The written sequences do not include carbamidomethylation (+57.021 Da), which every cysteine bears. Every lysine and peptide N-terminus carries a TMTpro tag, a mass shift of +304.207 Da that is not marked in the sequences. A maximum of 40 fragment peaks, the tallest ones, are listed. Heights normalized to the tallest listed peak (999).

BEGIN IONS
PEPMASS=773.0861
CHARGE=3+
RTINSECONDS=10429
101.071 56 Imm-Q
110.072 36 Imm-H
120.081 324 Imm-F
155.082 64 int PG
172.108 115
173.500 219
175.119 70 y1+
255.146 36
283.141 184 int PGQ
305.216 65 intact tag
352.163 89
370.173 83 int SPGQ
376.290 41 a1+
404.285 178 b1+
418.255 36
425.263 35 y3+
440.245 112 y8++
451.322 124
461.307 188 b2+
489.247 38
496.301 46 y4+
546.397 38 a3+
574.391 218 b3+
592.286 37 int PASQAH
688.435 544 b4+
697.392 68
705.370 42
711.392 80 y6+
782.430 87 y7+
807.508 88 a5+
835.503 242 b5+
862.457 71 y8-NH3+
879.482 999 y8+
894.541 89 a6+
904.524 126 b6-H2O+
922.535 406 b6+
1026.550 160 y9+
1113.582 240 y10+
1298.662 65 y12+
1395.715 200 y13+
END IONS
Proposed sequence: VGLNFSPGQSFPASQAHLR
ID confidence: 99%
PTMs: only the fixed ones | Backbone bonds with an ion: 15 of 18 | Protein match: Alpha-2-macroglobulin (A2M, Q7SIH1) | Position in protein: 568-586 | Precursor neutral mass: 2316.236 Da | Residues the ladder does not order: G8-Q9, S14-Q15, H17-L18

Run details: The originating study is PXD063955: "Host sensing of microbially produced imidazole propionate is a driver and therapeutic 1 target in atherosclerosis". Species sampled: Mus musculus. Cleaved with trypsin. Acquisition: HCD on Orbitrap Fusion.